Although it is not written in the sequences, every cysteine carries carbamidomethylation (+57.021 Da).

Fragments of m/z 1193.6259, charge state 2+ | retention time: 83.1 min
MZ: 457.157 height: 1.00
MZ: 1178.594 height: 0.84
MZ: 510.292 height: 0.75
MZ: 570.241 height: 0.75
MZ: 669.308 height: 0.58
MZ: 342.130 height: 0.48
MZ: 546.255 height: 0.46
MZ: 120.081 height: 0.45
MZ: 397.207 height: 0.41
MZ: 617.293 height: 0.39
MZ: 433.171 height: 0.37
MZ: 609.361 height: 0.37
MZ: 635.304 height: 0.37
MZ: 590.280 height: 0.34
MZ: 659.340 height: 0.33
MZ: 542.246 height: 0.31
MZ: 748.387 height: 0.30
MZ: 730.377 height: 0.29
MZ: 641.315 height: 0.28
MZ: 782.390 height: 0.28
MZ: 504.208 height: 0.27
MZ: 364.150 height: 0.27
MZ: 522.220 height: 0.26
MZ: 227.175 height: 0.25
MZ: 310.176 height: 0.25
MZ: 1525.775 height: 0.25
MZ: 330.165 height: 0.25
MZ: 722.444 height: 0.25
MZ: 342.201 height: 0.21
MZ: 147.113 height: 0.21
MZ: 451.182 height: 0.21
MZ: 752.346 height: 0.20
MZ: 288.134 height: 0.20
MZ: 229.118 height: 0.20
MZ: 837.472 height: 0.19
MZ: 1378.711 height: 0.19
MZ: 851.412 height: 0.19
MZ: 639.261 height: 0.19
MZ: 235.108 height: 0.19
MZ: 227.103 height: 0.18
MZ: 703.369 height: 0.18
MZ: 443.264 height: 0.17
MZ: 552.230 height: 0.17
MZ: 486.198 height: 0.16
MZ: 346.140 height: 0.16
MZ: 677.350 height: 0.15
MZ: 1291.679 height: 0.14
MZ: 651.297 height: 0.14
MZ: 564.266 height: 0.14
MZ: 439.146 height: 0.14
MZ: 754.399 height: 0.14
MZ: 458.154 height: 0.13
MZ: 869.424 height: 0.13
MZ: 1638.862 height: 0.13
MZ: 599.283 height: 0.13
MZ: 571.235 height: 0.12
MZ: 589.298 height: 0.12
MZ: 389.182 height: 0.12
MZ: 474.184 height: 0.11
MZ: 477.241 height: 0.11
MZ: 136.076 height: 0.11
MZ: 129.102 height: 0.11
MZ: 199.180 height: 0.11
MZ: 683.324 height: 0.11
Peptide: ASFTDLLIFSLPEDDLVLSYK - almost certain, 99%
Modified residues: none
Elemental formula: C112H172N22O35
Monoisotopic mass: 2385.2355 Da
Precursor error: +0.7 ppm
Matched intensity: 69%
Bonds covered: 14 of 20
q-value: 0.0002
Source protein: Histidine--tRNA ligase (hisS, P60920)
Observed mass: 2385.237 Da
Order not fixed by the main ion series: A1-D5, P12-D14
Matched peaks: 147.113: y1 | 310.176: y2 | 397.207: y3 | 510.292: y4 | 609.361: y5 | 722.444: y6 | 837.472: y7 | 1178.594: y10 | 1291.679: y11 | 1378.711: y12 | 1525.775: y13 | 1638.862: y14 | 522.220: b5 | 635.304: b6 | 748.387: b7 | 129.102: y1-H2O | 288.134: b3-H2O | 389.182: b4-H2O | 504.208: b5-H2O | 617.293: b6-H2O | 730.377: b7-H2O | 199.180: int(LL-CO) | 227.103: int(PE) | 227.175: int(LL) | 229.118: int(DL) | 235.108: int(SF) | 330.165: int(TDL) | 342.130: int(PED) | 342.201: int(DLL) | 346.140: int(FTD-H2O) | 364.150: int(FTD) | 451.182: int(SFTD) | 457.157: int(PEDD) | 570.241: int(PEDDL) | 669.308: int(PEDDLV) | 120.081: imm. F | 136.076: imm. Y

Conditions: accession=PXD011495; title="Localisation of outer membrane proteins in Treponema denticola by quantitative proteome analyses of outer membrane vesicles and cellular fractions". The sample derives from Treponema denticola ATCC 35405. Sample conditions: strain: ATCC 35405. The sample was digested using trypsin. Instrument for these spectra: Q Exactive.